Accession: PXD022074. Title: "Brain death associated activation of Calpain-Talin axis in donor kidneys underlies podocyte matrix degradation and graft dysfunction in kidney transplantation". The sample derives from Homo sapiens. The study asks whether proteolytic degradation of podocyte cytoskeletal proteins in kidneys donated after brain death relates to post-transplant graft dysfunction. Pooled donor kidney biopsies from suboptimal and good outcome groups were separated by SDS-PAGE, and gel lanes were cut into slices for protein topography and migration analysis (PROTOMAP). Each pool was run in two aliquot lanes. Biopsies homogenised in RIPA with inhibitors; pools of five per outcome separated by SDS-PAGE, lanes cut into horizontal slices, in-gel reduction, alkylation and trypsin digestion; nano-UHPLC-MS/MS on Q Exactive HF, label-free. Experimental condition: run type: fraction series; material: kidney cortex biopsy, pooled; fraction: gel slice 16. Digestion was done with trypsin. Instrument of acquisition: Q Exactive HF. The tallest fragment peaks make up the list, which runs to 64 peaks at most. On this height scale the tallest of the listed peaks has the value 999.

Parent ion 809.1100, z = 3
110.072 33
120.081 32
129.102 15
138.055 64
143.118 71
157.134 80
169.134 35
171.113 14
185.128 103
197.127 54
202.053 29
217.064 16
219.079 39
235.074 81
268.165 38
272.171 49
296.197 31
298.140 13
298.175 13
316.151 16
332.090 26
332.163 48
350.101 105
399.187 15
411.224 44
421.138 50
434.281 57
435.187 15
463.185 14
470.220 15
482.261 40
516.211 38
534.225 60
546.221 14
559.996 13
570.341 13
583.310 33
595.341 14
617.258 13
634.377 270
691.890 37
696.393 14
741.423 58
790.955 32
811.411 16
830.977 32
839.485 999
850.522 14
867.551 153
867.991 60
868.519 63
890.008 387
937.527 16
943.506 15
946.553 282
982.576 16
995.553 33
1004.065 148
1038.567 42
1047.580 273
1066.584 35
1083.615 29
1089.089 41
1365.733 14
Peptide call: LAM[Oxidation]SDLTPVVDAITDALLAARPR
Conf.: high, 99%
Also possible: -
Elemental formula: C105H181N29O34S
Calculated mass: 2424.3046 Da
Precursor error: +1.5 ppm
Backbone bonds with an ion: 14 of 22
Protein match: 11-beta-hydroxysteroid dehydrogenase type 2 (HSD11B2, P80365)
Order not fixed by the main ion series: L1-A2, A12-T14, A16-L18, A19-R21, P22-R23
What each peak is: 157.13 is a2; 169.13 is internal PV-CO; 185.13 is b2; 197.13 is internal PV; 217.06 is internal M[Oxidation]S-H2O; 219.08 is internal AM[Oxidation]; 235.07 is internal M[Oxidation]S; 268.17 is b3-CH4SO; 272.17 is y2; 296.20 is internal PVV; 298.14 is internal SDL-H2O; 298.18 is internal TPV; 316.15 is internal SDL; 332.09 is internal M[Oxidation]SD-H2O; 332.16 is b3; 350.10 is internal M[Oxidation]SD; 411.22 is internal PVVD; 421.14 is internal AM[Oxidation]SD; 434.28 is y8++; 463.19 is internal M[Oxidation]SDL; 482.26 is internal PVVDA; 516.21 is b5-H2O; 534.23 is b5; 570.34 is y5; 583.31 is b6-CH4SO; 595.34 is internal PVVDAI; 634.38 is y12++; 691.89 is y13++; 741.42 is y14++; 790.96 is y15++; 830.98 is y16-NH3++; 839.49 is y16++; 850.52 is y8-NH3; 867.55 is y8; 890.01 is y17++; 946.55 is y18++; 982.58 is y9; 995.55 is y19-NH3++; 1004.07 is y19++; 1038.57 is y20-H2O++; 1047.58 is y20++